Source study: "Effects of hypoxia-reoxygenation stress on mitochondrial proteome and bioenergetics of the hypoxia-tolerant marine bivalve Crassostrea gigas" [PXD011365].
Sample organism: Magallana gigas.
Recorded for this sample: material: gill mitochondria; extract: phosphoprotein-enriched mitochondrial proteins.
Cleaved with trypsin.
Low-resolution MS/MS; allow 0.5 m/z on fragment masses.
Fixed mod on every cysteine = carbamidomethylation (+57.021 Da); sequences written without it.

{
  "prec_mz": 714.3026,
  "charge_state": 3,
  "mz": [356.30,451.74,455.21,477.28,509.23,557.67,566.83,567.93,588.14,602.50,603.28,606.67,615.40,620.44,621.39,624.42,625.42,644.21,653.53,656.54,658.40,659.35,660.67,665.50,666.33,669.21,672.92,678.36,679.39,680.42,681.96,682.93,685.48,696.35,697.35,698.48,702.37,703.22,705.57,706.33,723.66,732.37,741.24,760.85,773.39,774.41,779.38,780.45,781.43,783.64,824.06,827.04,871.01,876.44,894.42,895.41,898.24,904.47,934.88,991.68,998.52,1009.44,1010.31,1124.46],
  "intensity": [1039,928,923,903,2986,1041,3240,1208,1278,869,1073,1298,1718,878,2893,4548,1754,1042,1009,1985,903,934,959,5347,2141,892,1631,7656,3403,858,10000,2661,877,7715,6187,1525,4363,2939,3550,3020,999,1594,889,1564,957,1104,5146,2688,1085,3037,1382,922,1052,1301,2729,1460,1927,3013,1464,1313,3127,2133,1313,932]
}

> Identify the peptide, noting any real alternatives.
SANKKEDEDDDDTGGSMAQK - 99%

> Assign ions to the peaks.
477.28: y4, 621.39: y6, 678.36: y7, 779.38: y8, 894.42: y9, 1009.44: y10, 1124.46: y11, 620.44: y12²⁺, 871.01: y16²⁺, 934.88: y17²⁺, 658.40: b6, 773.39: b7, 451.74: b8²⁺, 509.23: b9²⁺, 566.83: b10²⁺, 624.42: b11²⁺, 681.96: b12²⁺, 732.37: b13²⁺, 760.85: b14²⁺, 603.28: y6-H2O, 876.44: y9-H2O, 615.40: b11-H2O²⁺, 672.92: b12-H2O²⁺, 679.39: y7 M+1, 780.45: y8 M+1, 895.41: y9 M+1, 1010.31: y10 M+1

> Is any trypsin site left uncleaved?
2 left uncut: after K4 and K5.

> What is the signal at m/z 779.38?
m/z 779.38 is identified as y8, representing the last 8 residues (TGGSMAQK), charge 1+.